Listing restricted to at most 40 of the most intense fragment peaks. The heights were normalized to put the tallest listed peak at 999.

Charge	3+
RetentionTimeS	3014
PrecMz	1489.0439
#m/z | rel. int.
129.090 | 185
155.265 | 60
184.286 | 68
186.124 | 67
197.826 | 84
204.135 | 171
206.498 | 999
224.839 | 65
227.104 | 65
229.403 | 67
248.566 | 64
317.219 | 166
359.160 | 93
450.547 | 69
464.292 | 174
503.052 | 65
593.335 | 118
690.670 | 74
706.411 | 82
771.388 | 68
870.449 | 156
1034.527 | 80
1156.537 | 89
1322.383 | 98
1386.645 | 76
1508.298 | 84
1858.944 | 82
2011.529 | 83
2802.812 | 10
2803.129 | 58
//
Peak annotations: 204.135 [y2 +GK] | 317.219 [y3 +I] | 464.292 [y4 +F] | 593.335 [y5 +E] | 706.411 [y6 +L] | 359.160 [b3 +DKD] | 771.388 [b7] | 870.449 [b8 +V] | 1156.537 [b11 +GND] | 186.124 [y2-H2O] | 227.104 [b2-NH3]
Best candidate: DKDIVEAVGNDPEVQQIMFDNLEDASDITTQQEALEFIGK, 60%
Precursor neutral mass: 4464.110 Da

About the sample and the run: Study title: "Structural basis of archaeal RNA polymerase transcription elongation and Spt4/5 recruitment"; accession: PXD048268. The sample originates from Pyrococcus furiosus. His-tag pulldown on MagneHis beads from lysed cells, acetone precipitation, SDS-PAGE with 23 gel slices, in-gel trypsin digestion, C18 nanoLC, Q Exactive HF DDA Top30; Mascot-merged results per lane. Conditions of this sample: material: His-tag affinity eluate from cell lysate; genotype: His-tagged rpoD (RNA polymerase subunit D); treatment: pulldown bait: His-tagged RNA polymerase; time: 12 hours growth; medium: half-strength SME with yeast extract, peptone, pyruvate; setting: 95 °C, anaerobic. Protease for the digest: trypsin. Acquisition was done on Q Exactive HF.